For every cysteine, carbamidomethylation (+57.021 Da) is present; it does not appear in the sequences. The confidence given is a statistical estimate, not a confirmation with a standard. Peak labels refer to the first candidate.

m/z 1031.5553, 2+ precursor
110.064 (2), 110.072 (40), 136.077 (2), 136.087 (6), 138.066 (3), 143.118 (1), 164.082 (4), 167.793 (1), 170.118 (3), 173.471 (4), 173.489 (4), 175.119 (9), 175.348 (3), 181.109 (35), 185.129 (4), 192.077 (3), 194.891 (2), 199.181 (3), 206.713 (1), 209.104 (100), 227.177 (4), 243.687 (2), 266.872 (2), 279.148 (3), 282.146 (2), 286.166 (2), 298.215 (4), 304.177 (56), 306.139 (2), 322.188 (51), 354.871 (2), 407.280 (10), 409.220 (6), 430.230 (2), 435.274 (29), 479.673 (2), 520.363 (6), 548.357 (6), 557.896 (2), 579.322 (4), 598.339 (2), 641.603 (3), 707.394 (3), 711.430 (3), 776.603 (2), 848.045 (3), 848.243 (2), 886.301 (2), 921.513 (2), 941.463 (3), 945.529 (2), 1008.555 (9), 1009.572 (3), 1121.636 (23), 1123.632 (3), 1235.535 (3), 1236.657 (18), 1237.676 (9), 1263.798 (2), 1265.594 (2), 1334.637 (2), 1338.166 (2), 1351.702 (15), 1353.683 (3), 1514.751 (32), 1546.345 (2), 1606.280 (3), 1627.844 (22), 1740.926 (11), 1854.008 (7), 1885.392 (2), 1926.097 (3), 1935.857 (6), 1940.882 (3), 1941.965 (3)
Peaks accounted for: 110.072 Imm-H, 136.077 Imm-Y, 175.119 y1, 181.109 a2, 185.129 internal-AL, 199.181 internal-LI-CO, 209.104 b2, 227.177 internal-LI, 298.215 internal-ALI, 304.177 b3-H2O, 322.188 b3, 407.280 a4, 409.220 y3, 430.230 internal-SK[hydroxyisobutyryl]Q, 435.274 b4, 520.363 a5, 548.357 b5, 579.322 y5, 707.394 y6, 711.430 b6, 921.513 y7, 941.463 b8, 1008.555 y8, 1121.636 y9, 1236.657 y10, 1351.702 y11, 1514.751 y12, 1627.844 y13, 1740.926 y14, 1854.008 y15
Proposed sequence: HALIIYDDLSK[hydroxyisobutyryl]QAVAYR 90%
Modifications: hydroxyisobutyrylation on K11; Chemical formula: C94H148N24O28; Calculated mass: 2061.0895 Da; Error: +3.2 ppm; Explained intensity: 81%; Bond coverage: 13 of 16; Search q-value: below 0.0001; Order not fixed by the main ion series: H1-A2, A13-V14, A15-Y16

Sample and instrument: Sample organism: Mus musculus. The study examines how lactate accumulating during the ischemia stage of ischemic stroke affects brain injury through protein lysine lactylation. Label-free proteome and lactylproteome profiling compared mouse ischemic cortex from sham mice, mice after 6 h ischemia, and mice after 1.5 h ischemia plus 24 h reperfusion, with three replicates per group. Protease: trypsin. The mass spectrometer used was Q Exactive Plus, with HCD as the fragmentation method.